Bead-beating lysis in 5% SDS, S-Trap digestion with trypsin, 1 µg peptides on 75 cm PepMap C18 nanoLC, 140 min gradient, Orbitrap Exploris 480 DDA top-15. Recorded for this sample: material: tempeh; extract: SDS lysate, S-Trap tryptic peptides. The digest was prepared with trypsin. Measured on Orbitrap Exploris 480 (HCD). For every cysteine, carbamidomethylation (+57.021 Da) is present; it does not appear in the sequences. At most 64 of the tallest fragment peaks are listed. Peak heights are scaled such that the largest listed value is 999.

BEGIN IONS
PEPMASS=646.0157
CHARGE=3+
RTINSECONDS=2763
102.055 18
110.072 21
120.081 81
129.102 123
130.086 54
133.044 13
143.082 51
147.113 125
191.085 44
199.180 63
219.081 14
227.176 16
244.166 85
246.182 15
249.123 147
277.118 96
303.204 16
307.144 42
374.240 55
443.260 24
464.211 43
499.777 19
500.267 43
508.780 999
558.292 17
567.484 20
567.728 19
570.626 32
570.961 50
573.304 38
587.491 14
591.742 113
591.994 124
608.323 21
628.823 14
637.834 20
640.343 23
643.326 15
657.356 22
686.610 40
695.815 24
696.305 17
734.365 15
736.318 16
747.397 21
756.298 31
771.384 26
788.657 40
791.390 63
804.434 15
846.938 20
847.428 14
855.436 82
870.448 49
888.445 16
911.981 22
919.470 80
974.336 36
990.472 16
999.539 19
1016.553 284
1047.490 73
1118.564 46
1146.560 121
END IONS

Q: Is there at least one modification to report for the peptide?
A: Modifications to report: none.

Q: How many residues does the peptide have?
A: 16 residues.

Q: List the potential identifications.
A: LLKNQRESYFVDAQPK (high, 99%)

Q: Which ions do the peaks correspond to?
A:
- 147.113: y1
- 129.102: y1-H2O
- 244.166: y2
- 855.436: y14++
- 120.081: immonium F
- 791.390: y13++
- 199.180: a2
- 130.086: y1-NH3
- 570.961: y14+++ M+1
- 570.626: y14+++
- 443.260: y4
- 640.343: b10++
- 911.981: y15++
- 657.356: y6
- 608.323: y15+++
- 747.397: b12++
- 846.938: b14++
- 102.055: immonium E
- 558.292: y5
- 227.176: b2
- 734.365: y12++
- 804.434: y7